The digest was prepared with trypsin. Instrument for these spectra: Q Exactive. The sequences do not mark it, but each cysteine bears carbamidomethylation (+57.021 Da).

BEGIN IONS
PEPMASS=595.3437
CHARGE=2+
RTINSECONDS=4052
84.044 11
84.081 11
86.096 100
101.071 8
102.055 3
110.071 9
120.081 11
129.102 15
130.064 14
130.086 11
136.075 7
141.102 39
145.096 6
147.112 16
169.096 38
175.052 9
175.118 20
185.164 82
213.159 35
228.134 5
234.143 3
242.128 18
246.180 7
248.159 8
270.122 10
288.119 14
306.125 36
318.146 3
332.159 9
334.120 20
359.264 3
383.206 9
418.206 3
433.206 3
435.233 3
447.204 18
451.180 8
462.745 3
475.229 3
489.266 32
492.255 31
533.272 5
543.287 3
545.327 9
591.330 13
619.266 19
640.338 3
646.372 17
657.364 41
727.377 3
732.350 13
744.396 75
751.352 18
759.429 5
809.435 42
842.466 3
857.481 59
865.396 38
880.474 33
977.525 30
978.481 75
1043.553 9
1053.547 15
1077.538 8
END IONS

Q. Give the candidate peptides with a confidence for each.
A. VIPAYTGEIVK - very strong

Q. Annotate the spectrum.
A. 84.044 [imm E-H2O] | 84.081 [imm K-NH3] | 86.096 [imm L/I] | 102.055 [imm E] | 129.102 [y1-H2O] | 130.086 [y1-NH3] | 136.075 [imm Y] | 147.112 [y1] | 185.164 [a2] | 213.159 [b2] | 246.180 [y2] | 288.119 [internal-TGE] | 332.159 [internal-PAY] | 359.264 [y3] | 433.206 [internal-PAYT] | 451.180 [internal-YTGE] | 489.266 [y9^2] | 545.327 [y5] | 619.266 [internal-PAYTGE] | 646.372 [y6] | 809.435 [y7] | 880.474 [y8] | 977.525 [y9]
Probably co-isolated: M[Oxidation]WLSPNGTIR/2 at m/z 595.80, with 175.118 [y1] | 334.120 [b2] | 447.204 [b3] | 657.364 [y6] | 744.396 [y7] | 857.481 [y8] | 1043.553 [y9]